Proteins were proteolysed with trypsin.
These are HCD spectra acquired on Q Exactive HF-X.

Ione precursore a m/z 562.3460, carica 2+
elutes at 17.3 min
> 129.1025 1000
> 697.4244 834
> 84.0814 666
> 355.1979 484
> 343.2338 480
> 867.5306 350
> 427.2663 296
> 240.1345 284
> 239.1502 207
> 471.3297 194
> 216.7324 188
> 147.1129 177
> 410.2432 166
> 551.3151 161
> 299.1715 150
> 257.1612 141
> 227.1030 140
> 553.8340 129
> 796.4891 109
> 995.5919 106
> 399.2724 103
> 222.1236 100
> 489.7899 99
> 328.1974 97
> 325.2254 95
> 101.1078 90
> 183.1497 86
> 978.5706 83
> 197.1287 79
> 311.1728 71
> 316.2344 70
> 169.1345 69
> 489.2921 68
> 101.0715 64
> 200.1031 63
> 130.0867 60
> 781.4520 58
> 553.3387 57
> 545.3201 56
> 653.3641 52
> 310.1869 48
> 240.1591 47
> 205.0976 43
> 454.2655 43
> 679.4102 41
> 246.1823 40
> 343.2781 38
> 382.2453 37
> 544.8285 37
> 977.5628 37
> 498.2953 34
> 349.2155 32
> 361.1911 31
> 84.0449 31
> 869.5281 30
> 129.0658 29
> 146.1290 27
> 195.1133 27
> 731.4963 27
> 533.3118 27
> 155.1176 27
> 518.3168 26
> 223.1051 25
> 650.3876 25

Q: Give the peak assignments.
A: 84.0449 = Imm-E-H2O | 84.0814 = Imm-K-NH3 | 101.0715 = Imm-Q | 101.1078 = a(1) | 129.1025 = y(1)-H2O | 130.0867 = y(1)-NH3 | 147.1129 = y(1) | 169.1345 = internal-VP-CO | 197.1287 = internal-VP | 200.1031 = internal-QA | 227.1030 = internal-PE | 239.1502 = b(2)-H2O | 240.1345 = b(2)-NH3 | 246.1823 = y(2) | 257.1612 = b(2) | 299.1715 = internal-QAV | 310.1869 = b(3)-H2O | 311.1728 = b(3)-NH3 | 325.2254 = y(3)-H2O | 328.1974 = b(3) | 343.2338 = y(3) | 349.2155 = y(6)²⁺ | 355.1979 = internal-PEK | 399.2724 = a(4) | 410.2432 = b(4)-NH3 | 427.2663 = b(4) | 454.2655 = internal-VPEK | 471.3297 = y(4) | 489.2921 = b(9)²⁺ | 489.7899 = y(9)-NH3²⁺ | 498.2953 = y(9)²⁺ | 551.3151 = internal-PEKPV | 553.3387 = prec-H2O²⁺ | 553.8340 = prec-NH3²⁺ | 653.3641 = b(6) | 679.4102 = y(6)-H2O | 697.4244 = y(6) | 781.4520 = b(7) | 796.4891 = y(7) | 867.5306 = y(8) | 978.5706 = y(9)-NH3 | 995.5919 = y(9)

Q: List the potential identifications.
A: KQAVPEKPVK
Estimated confidence: 99%